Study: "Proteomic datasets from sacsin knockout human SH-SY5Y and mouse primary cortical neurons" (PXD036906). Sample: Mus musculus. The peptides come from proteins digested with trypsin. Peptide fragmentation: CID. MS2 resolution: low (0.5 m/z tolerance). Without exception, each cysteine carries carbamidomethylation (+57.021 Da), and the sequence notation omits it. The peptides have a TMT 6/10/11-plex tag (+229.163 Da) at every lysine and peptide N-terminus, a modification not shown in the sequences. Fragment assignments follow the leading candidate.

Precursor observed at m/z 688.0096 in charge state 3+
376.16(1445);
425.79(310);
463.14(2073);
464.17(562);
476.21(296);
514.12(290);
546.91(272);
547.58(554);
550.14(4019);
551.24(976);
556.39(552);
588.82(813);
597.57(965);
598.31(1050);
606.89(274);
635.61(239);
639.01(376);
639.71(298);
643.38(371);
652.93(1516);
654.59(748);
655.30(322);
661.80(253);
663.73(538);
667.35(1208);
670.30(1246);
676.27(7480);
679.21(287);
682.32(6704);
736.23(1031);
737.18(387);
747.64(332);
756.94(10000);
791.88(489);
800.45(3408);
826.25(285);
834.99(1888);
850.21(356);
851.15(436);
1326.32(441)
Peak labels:
y1	376.16
y2	463.14
y3	550.14
y4	736.23
y5	850.21
y5++	425.79
y6++	476.21
b8++	556.39
b9++	606.89
b10	1326.32
b10++	663.73
b11++	756.94
b12++	800.45
b9-H2O++	597.57
b11-H2O++	747.64
b13-H2O++	834.99
a4	679.21
y2 13C	464.17
y3 13C	551.24
y4 13C	737.18
Shortlist: {"ESNFSDTTTNWSSK": "90%"}
Modified residues: only the fixed ones | Calculated mass: 2061.0057 Da | Error: +0.6 ppm | Backbone bonds with an ion: 6 of 13 | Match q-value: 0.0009 | Source protein: G-protein coupled receptor-associated protein LMBRD2 (Lmbrd2, Q8C561) | Residues: 622-635 | Protein's organism: Mus musculus